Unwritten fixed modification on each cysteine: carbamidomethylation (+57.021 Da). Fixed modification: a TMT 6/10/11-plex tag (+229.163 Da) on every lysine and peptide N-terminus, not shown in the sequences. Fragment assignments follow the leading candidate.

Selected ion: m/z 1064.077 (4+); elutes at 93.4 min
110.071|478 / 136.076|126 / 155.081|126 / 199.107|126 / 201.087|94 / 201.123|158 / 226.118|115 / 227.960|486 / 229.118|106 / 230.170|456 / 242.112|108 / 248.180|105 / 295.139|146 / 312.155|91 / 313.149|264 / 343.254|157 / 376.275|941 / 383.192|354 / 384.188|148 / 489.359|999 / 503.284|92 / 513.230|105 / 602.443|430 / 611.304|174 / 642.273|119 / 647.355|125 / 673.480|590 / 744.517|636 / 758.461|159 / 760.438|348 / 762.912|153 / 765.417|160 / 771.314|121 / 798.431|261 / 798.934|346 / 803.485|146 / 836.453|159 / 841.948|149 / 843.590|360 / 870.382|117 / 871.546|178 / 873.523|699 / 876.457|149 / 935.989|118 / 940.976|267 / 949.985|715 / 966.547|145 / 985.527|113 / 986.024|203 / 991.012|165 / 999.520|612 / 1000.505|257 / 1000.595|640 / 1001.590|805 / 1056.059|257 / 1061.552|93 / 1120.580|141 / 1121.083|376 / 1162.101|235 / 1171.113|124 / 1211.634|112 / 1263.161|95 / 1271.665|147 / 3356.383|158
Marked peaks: {"y1": 376.275, "y2": 489.359, "y3": 602.443, "y4": 673.480, "y5": 744.517, "y6": 843.590, "y28+++": 1061.552, "b4": 647.355, "b5": 760.438, "b6": 873.523, "b12++": 762.912, "b13++": 798.431, "b14++": 841.948, "b16++": 949.985, "b17++": 999.520, "b18++": 1056.059, "b19++": 1120.580, "b20++": 1171.113, "b15-H2O++": 876.457, "b16-H2O++": 940.976, "b17-NH3++": 991.012, "b20-H2O++": 1162.101, "b21-H2O++": 1211.634, "PT internal": 199.107, "AE internal": 201.087, "TV internal": 201.123, "EV internal": 229.118, "PSQ-H2O internal": 295.139, "PSQ internal": 313.149, "PSQA internal": 384.188, "PSQAE internal": 513.230, "PSQAEE internal": 642.273, "imm. H": 110.071, "whole tag": 230.170, "b13++ M+1": 798.934}
Shortlist:
- TTNTILPTSHTQASSEVIETVTPSQAEEEVVAAIIK (0.99)
Calculated mass: 4252.2732 Da; Matched intensity: 65%; Bond coverage: 18 of 35; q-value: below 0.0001; Protein match: A kinase anchor protein 200, isoform D (Akap200, Q86BM5); Taxon: Drosophila melanogaster; Neutral mass: 4252.279 Da; Stretches of unproven order: T1-T4, P7-T8, S9-Q12, S15-E16, V21-V30

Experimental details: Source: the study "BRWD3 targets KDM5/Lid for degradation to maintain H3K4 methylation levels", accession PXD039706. The sample was taken from Drosophila melanogaster. Sample conditions: material: embryos; time: 18-24 h after egg laying; extract: anti-HA immunoprecipitation; mixed conditions: BRWD3-HA IP and Oregon-R control IP, 3 replicates each. The peptides result from digestion with trypsin. Acquisition details: instrument Orbitrap Fusion, fragmentation HCD.